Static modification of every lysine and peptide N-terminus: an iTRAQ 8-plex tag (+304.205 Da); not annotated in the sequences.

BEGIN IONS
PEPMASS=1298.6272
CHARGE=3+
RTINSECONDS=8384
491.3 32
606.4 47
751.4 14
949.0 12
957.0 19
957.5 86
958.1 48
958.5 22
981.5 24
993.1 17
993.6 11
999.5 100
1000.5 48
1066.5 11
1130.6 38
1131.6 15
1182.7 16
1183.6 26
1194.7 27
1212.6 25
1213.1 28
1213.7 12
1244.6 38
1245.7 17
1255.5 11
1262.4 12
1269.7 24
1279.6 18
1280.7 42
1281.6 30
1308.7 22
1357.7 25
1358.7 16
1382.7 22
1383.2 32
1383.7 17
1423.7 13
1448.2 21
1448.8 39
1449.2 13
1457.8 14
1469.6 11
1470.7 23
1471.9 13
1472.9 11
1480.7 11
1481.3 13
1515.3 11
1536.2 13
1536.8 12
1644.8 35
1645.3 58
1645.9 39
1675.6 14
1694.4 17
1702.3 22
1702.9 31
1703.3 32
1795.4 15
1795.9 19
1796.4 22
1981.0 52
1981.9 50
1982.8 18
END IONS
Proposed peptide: ADN[Deamidated]NFNKEQQN[Deamidated]AFYEILNMPNLNEEQR
Estimated probability: 40%
Close rivals: ADN[Deamidated]NFNKEQ[Deamidated]QNAFYEILNMPNLNEEQR, probability 10%; ADN[Deamidated]NFNKEQQ[Deamidated]NAFYEILNMPNLNEEQR, probability 10%
Identified fragments for the leading candidate: b2+ = 491.3, b3+ = 606.4, b11++ = 957.5, b6+ = 981.5, b12++ = 993.1, y8+ = 999.5, y8+ iso1 = 1000.5, b13++ = 1066.5, y9+ = 1130.6, y9+ iso1 = 1131.6, b15++ = 1212.6, y10+ = 1244.6, y10+ iso1 = 1245.7, y11+ = 1357.7, y11+ iso1 = 1358.7, b18++ = 1382.7, b19++ or y21-H2O++ = 1448.2, y12+ = 1470.7, y12+ iso1 = 1471.9, y24++ = 1644.8, y25++ = 1702.3, b25++ = 1796.4, y16+ = 1981.0, y16+ iso1 = 1981.9

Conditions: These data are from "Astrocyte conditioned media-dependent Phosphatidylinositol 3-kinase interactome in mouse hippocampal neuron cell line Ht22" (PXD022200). In terms of species, the sample is from Mus musculus. The sample: strain: Ht22; material: cells; extract: PI3K p85 immunoprecipitate; mixed channels: astrocyte conditioned media x3, cell-free media x3, blocking-peptide negative control. Protein digestion was performed with trypsin. Instrument: Orbitrap Fusion, CID. Fragments were measured at unit resolution, so match them within 0.5 m/z.